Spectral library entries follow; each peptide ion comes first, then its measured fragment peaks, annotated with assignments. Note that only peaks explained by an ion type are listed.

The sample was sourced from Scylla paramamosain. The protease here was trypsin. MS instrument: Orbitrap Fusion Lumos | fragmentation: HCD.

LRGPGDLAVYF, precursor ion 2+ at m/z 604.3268
120.081 33 immonium F
127.087 10 GP-CO internal
136.076 100 immonium Y
155.082 8 GP internal
166.086 14 y1
201.123 5 DL-CO internal
229.118 3 DL internal
235.144 8 VY-CO internal
253.166 5 b2-NH3
263.139 3 VY internal
270.193 4 b2
327.130 3 GPGD internal
329.150 18 y2
596.315 46 b6
709.399 17 b7
752.441 28 a8
763.408 3 b8-NH3
780.436 57 b8
851.509 79 a9
879.504 28 b9
Estimated probability: 0.99

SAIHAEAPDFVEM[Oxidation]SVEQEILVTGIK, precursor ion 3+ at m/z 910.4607
110.071 82 immonium H
120.081 87 immonium F
129.102 28 y1-H2O
130.086 14 y1-NH3
147.113 27 y1
201.123 16 y4-NH3++
209.103 24 HA internal
213.087 34 PD internal
240.098 24 EQ-H2O internal
243.134 14 EI internal
258.108 24 EQ internal
317.218 21 y3
338.146 13 HAE internal
360.155 12 PDF internal
369.140 23 EQE-H2O internal
371.193 12 QEI internal
381.224 15 a4
387.151 15 EQE internal
409.184 19 HAEA internal
409.219 48 b4
418.266 47 y4
480.256 44 b5
517.334 26 y5
609.298 59 b6
630.418 27 y6
680.335 100 b7
743.500 13 y7
892.415 50 b9
1039.483 47 b10
1138.552 13 b11
Estimated probability: 0.99

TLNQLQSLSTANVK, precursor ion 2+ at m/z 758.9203
101.071 15 immonium Q
129.102 33 y1-H2O
147.113 16 y1
187.144 100 a2
215.139 42 b2
311.171 20 b3-H2O
329.182 19 b3
356.192 18 LNQ internal
360.224 22 y3
431.261 19 y4
532.308 15 y5
619.341 24 y6
819.457 23 y8
930.488 14 y9-NH3
947.515 14 y9
Estimated probability: 0.99

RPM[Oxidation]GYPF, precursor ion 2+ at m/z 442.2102
120.081 100 immonium F
136.076 39 immonium Y
166.086 55 y1
254.161 8 b2
263.139 29 y2
394.220 8 b4-CH4SO
430.222 7 a4
458.217 20 b4
557.282 13 b5-CH4SO
593.286 41 a5
621.280 16 b5
Estimated probability: 0.98